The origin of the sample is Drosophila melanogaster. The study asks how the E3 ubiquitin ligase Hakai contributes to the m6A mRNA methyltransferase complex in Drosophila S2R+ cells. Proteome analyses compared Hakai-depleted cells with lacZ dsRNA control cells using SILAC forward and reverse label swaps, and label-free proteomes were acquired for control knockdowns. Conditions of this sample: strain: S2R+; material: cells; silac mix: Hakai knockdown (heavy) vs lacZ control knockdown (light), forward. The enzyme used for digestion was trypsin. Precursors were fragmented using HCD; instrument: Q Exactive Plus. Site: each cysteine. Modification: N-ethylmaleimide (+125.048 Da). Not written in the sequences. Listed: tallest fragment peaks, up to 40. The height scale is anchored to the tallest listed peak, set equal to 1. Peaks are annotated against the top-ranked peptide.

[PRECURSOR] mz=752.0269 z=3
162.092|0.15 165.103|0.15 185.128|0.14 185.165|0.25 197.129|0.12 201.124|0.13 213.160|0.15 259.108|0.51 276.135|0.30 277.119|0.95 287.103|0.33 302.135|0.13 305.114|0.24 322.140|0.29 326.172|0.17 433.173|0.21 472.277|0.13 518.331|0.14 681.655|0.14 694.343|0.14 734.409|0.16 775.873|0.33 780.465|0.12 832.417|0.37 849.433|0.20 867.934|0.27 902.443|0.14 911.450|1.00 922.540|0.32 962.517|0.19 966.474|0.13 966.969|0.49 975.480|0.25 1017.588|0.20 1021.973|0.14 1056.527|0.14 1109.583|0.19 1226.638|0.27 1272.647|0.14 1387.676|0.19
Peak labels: 518.331 = y4, 734.409 = y6, 849.433 = y7, 962.517 = y8, 1109.583 = y9, 1272.647 = y10, 1387.676 = y11, 694.343 = y11 2+, 775.873 = y12 2+, 832.417 = y13 2+, 867.934 = y14 2+, 911.450 = y15 2+, 975.480 = y16 2+, 305.114 = b2, 433.173 = b3, 902.443 = y15-H2O 2+, 966.474 = y16-H2O 2+, 966.969 = y16-NH3 2+, 287.103 = b2-H2O, 277.119 = a2, 185.128 = internal AL, 276.135 = internal FQ
Best candidate: (ac)-DFQSALYDYFIDTDKKDK
P(correct): 0.80
Other possibilities: nothing close
Precursor neutral mass: 2253.059 Da